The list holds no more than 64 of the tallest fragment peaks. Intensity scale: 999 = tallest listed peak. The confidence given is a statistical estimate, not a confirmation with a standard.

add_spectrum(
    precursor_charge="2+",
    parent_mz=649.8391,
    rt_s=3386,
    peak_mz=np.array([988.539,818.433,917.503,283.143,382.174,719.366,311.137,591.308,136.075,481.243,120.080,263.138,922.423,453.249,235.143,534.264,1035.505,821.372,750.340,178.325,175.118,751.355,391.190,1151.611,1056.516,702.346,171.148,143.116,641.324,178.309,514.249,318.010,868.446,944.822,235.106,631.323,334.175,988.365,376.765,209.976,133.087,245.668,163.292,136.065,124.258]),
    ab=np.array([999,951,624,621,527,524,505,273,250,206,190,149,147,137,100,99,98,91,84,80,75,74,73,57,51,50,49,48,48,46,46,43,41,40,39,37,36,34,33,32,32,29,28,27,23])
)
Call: FYAVVQSISER, probability 0.99
Modified residues: none
Monoisotopic mass: 1297.6667 Da
Error: -2.3 ppm
Explained intensity: 80%
Bond coverage: 8 of 10
Matched peaks:
120.080	immonium F
136.075	immonium Y
175.118	y1
235.106	internal YA
283.143	a2
311.137	b2
334.175	internal YAV
382.174	b3
391.190	y3
453.249	a4
481.243	b4
591.308	y5
641.324	p-NH3(2+)
702.346	y6-NH3
719.366	y6
818.433	y7
917.503	y8
988.539	y9
1151.611	y10

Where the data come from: Organisms in this study: Yarrowia lipolytica and Rhodotorula toruloides. Sample conditions: strain: IFO0880; material: cells; method: label-free data-dependent acquisition, Orbitrap Fusion Lumos. The proteins had been digested by trypsin. The technique used to fragment the peptides was HCD.